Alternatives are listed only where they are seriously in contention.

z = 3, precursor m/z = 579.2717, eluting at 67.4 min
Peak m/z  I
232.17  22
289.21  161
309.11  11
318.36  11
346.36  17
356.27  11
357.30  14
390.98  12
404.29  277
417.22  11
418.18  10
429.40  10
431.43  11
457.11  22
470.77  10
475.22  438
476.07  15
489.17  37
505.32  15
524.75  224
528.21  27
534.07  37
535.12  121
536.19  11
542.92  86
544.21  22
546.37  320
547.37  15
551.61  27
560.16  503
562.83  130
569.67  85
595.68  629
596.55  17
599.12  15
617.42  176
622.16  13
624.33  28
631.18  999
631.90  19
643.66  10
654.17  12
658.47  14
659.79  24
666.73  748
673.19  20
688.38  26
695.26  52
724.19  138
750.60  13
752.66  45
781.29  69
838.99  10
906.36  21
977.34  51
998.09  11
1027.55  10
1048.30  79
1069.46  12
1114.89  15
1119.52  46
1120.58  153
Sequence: YGGLGGGSDAAAAAAAADGGR
Posterior probability: 50%
Also possible: YGGIGGGSDAAAAAAAADGGR (50%)
The I/L forms fit the peaks equally well.
Matched peaks for the first candidate: y2 +GR = 232.17, y3 +G = 289.21, y4 +D = 404.29, y5 +A = 475.22, y6 +A = 546.37, y7 +A = 617.42, y8 +A = 688.38, b11 = 906.36, b12 +A = 977.34, b12 2+ = 489.17, b13 +A = 1048.30, b13 2+ = 524.75, b14 +A = 1119.52, b14 2+ = 560.16, b15 2+ +A = 595.68, b16 2+ +A = 631.18, b17 2+ +A = 666.73, b18 2+ +D = 724.19, b20 2+ +GG = 781.29, y5-H2O = 457.11, y6-H2O = 528.21, y5 M+1 = 476.07, y6 M+1 = 547.37

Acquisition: In terms of species, the sample is from Trichonephila clavipes. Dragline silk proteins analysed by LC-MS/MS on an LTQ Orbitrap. Recorded for this sample: material: dragline silk. Proteolysis was carried out with trypsin. Spectra from LTQ Orbitrap. Fragment masses are of low resolution, good to about 0.5 m/z.